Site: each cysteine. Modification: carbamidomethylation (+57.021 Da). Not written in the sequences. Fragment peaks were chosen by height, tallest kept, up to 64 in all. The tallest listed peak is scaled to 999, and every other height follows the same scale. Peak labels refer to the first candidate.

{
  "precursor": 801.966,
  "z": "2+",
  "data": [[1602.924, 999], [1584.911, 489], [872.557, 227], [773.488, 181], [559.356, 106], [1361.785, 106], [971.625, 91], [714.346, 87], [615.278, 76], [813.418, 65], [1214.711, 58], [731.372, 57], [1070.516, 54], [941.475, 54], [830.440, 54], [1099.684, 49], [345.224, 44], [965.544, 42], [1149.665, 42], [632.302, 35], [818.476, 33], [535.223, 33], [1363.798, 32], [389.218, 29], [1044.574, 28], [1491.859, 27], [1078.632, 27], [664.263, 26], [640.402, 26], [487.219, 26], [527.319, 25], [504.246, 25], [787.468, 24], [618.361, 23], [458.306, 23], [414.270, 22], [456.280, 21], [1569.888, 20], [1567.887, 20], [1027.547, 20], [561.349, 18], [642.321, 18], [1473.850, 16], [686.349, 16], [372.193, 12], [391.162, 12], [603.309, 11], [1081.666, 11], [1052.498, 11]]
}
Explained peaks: 345.224 [y3]; 458.306 [y4]; 559.356 [y5]; 773.488 [y6]; 872.557 [y7]; 971.625 [y8]; 1099.684 [y9]; 1214.711 [y10]; 1361.785 [y11]; 389.218 [b3]; 504.246 [b4]; 632.302 [b5]; 731.372 [b6]; 830.440 [b7]; 1044.574 [b8]; 1081.666 [y9-H2O]; 372.193 [b3-NH3]; 487.219 [b4-NH3]; 615.278 [b5-NH3]; 714.346 [b6-NH3]; 813.418 [b7-NH3]; 1027.547 [b8-NH3]; 1602.924 [parent]; 391.162 [FDQ internal]
Ranking:
1) QLFDQVVK(hib)TIGLR [90%]
Formula: C73H123N19O21 | Intensity explained: 68% | Neutral mass: 1601.917 Da | Residues whose order the peaks leave open: Q1-L2, G11-R13

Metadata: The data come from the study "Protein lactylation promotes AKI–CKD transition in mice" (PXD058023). The sample was obtained from Mus musculus. The sample: material: kidney. The proteins underwent trypsin digestion. Which instrument? timsTOF Pro. Charge deconvolution was applied to those fragments whose charge was readable.